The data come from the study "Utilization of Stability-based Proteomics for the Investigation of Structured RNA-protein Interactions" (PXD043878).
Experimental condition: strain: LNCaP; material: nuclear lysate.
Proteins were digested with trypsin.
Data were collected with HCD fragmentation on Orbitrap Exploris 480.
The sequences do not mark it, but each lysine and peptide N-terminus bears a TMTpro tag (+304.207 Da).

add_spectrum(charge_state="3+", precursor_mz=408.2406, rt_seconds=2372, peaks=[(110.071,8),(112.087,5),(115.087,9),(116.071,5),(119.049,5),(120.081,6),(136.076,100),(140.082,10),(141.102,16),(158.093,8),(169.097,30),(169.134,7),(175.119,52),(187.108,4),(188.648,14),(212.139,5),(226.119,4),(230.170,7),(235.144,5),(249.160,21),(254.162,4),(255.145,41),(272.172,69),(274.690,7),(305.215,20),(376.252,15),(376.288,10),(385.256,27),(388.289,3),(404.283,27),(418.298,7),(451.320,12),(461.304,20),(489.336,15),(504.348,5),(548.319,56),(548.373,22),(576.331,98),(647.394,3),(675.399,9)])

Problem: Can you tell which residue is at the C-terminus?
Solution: It is arginine (R).

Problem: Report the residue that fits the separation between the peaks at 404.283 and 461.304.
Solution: They sit 57.021 apart, and that matches glycine (G) (residue mass 57.021).

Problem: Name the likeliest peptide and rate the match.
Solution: VGDVYIPR
Estimated probability: 99%

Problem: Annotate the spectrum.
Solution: imm. R-NH3 = 112.087 | imm. Y = 136.076 | y1-NH3+ = 158.093 | y1+ = 175.119 | y2-H2O+ = 254.162 | y2-NH3+ = 255.145 | y2+ = 272.172 | tag ion = 305.215 | a1+ = 376.288 | y3+ = 385.256 | b1+ = 404.283 | b2+ = 461.304 | y4+ = 548.319 | b3+ = 576.331 | y5+ = 647.394 | b4+ = 675.399

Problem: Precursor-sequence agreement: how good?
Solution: Computed m/z 408.2420, giving -3.5 ppm error.